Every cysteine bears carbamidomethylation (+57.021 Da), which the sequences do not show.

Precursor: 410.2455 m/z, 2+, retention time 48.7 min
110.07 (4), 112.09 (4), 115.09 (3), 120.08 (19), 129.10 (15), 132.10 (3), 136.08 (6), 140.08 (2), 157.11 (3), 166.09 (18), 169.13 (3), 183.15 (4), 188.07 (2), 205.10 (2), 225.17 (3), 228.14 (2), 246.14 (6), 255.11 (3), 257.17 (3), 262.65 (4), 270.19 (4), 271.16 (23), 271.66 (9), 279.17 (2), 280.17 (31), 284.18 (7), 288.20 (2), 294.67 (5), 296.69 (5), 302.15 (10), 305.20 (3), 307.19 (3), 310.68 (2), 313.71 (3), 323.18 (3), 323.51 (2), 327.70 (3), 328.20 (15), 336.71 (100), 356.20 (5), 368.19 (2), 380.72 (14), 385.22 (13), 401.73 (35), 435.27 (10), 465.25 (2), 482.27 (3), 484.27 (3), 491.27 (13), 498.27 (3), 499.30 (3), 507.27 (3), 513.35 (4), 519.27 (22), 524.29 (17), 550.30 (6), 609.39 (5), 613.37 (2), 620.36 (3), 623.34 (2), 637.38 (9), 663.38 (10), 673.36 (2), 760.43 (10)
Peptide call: KAQGRIF (likely, 80%); else RAQGKLF (long shot, 10%)
Assigned peaks, taking the likeliest candidate: prec-NH3++ 401.73, b5++ 271.16, imm. F 120.08, y1 166.09, b5-NH3 524.29, b3 328.20, b4 385.22, y3 435.27, b6-NH3 637.38, b5-NH3++ 262.65, imm. R-NH3 112.09, b6++ 327.70, y5 620.36, y2 279.17, b4-NH3 368.19

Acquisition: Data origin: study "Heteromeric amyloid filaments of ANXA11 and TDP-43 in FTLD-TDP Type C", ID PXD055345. Sample organism: Homo sapiens. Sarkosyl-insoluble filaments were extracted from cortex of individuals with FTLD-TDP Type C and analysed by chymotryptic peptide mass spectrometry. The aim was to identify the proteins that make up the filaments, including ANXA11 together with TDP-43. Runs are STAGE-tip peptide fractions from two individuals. Recorded for this sample: material: prefrontal cortex, sarkosyl-insoluble filament extract; clinical group: FTLD-TDP type C; extract: sarkosyl-insoluble, chymotrypsin digest; fraction: 4. The peptides come from proteins digested with chymotrypsin. The peptide ions were fragmented by HCD; the mass spectrometer was Q Exactive Plus.